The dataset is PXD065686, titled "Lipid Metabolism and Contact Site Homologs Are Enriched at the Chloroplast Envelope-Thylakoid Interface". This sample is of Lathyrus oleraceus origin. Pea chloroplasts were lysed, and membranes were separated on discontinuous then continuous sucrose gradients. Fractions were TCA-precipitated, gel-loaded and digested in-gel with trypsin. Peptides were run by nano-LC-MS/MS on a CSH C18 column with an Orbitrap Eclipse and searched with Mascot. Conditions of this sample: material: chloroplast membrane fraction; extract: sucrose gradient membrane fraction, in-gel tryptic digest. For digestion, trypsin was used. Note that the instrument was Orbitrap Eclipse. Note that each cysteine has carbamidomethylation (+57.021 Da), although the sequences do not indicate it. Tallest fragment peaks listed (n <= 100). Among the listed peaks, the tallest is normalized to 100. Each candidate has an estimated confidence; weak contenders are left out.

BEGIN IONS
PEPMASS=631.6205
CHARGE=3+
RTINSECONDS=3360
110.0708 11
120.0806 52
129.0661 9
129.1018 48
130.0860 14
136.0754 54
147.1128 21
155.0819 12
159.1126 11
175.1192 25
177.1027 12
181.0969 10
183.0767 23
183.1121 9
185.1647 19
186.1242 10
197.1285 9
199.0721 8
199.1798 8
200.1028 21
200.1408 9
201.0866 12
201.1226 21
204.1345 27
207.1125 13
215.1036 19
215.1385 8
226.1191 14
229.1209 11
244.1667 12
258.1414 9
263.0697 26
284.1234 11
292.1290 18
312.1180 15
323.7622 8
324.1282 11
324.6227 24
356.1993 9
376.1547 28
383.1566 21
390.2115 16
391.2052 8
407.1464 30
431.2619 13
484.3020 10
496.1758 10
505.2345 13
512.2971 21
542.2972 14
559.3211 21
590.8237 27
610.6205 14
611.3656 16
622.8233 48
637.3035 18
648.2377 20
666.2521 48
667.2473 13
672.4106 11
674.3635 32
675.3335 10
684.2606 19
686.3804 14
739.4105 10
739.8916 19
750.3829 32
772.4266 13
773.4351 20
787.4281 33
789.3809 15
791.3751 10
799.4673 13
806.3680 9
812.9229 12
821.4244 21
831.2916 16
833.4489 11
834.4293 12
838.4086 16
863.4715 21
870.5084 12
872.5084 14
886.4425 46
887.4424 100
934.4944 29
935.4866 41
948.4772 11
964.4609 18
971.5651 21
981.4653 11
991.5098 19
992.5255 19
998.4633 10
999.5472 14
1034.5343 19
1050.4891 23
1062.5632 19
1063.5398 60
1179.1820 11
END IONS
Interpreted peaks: 120.0806 imm F, 129.1018 y1-H2O, 666.2521 b7-H2O, 787.4281 y7, 407.1464 b8-H2O++, 934.4944 y8, 204.1345 y2, 147.1128 y1, 559.3211 y5, 684.2606 b7, 991.5098 y9, 1062.5632 y10, 831.2916 b8, 130.0860 y1-NH3, 542.2972 y5-NH3, 431.2619 y4, 159.1126 y3++, 110.0708 imm H, 672.4106 y6, 324.1282 b3, 186.1242 y2-H2O, 496.1758 b5
Ranking:
#1 HGEN[+0.9840]GSTM[+15.9949]AGFDIQNIGK - fairly high
Modified residues: deamidation on N4 and oxidation on M8
Formula: C78H121N23O30S
Calculated mass: 1891.8370 Da
Mass error: +1.4 ppm
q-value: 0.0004